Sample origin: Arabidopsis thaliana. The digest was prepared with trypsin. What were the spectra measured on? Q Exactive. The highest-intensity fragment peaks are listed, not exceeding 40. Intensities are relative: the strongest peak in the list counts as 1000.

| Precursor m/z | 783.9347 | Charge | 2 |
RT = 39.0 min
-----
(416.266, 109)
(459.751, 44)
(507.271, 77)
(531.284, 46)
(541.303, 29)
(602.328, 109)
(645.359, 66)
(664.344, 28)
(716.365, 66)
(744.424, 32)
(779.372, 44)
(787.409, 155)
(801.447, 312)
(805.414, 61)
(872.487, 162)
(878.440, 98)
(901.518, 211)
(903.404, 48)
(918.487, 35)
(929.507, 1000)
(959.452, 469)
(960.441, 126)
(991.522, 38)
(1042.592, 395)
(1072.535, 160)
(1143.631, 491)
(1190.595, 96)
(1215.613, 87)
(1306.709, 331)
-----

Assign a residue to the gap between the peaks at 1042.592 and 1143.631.
Observed 101.039, residue mass 101.048, matched to threonine (T).

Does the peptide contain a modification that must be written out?
None.

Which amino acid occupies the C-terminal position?
Arginine, symbol R.

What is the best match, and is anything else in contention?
{"LFYTLGAGVIEEVR": 0.99}

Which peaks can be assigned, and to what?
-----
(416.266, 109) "unassigned"
(459.751, 44) "unassigned"
(507.271, 77) "unassigned"
(531.284, 46) "unassigned"
(541.303, 29) "unassigned"
(602.328, 109) "unassigned"
(645.359, 66) "y(5)+"
(664.344, 28) "unassigned"
(716.365, 66) "unassigned"
(744.424, 32) "y(6)+"
(779.372, 44) "unassigned"
(787.409, 155) "unassigned"
(801.447, 312) "y(7)+"
(805.414, 61) "unassigned"
(872.487, 162) "y(8)+"
(878.440, 98) "unassigned"
(901.518, 211) "unassigned"
(903.404, 48) "unassigned"
(918.487, 35) "unassigned"
(929.507, 1000) "y(9)+"
(959.452, 469) "unassigned"
(960.441, 126) "unassigned"
(991.522, 38) "unassigned"
(1042.592, 395) "y(10)+"
(1072.535, 160) "unassigned"
(1143.631, 491) "y(11)+"
(1190.595, 96) "unassigned"
(1215.613, 87) "unassigned"
(1306.709, 331) "y(12)+"
-----
Apparently also in the isolation window: VQLAETYLSQAALGDANADAIGR [z=3] - b(5)+ 541.30, y(6)+ 602.33, y(8)+ 787.41, b(7)+ 805.41, y(10)+ 959.45, y(11)+ 1072.54